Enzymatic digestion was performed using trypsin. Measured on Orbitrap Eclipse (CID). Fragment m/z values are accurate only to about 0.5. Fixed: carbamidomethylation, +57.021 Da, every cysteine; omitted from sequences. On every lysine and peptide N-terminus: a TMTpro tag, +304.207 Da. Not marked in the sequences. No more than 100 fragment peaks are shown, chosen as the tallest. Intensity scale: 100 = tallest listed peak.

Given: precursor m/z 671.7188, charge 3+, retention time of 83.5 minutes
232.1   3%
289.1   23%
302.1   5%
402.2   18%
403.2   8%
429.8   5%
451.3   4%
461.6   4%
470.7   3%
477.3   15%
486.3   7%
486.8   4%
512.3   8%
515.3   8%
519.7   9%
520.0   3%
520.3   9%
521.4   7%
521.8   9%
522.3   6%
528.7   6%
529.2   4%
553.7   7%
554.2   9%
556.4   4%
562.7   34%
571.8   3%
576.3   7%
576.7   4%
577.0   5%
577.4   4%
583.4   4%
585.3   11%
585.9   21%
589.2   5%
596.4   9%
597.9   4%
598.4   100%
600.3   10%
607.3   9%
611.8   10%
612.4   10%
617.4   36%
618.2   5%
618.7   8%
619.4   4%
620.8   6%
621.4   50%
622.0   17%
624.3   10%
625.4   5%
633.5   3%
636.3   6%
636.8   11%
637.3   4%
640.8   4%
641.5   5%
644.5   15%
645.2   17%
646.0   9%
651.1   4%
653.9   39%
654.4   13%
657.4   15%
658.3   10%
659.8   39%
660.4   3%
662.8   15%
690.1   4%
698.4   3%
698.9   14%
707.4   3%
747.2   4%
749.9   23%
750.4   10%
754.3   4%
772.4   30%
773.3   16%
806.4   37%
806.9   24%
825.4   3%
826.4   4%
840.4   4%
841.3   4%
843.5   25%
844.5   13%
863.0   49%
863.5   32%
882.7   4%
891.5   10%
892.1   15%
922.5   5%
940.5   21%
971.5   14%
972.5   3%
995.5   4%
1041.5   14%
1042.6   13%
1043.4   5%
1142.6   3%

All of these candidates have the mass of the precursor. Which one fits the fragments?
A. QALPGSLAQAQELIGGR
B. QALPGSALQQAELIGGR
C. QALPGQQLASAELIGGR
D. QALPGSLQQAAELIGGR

A; QALPGSLAQAQELIGGR.

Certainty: high
Peak assignments: y2 at 232.1, y3 at 289.1, y4 at 402.2, y5 at 515.3, y10++ or b8++ at 521.8, b9++ at 585.9, b3-NH3 at 600.3, b10-H2O++ at 612.4, b3 at 617.4, b10++ at 621.4, y12++ at 622.0, y6 at 644.5, y14++ at 698.9, b12++ at 749.9, y7 at 772.4, y7 isotope at 773.3, b13++ at 806.4, y8 at 843.5, y8 isotope at 844.5, b14++ at 863.0, b15++ at 891.5, y9 or b7 at 971.5, y10 or b8 at 1042.6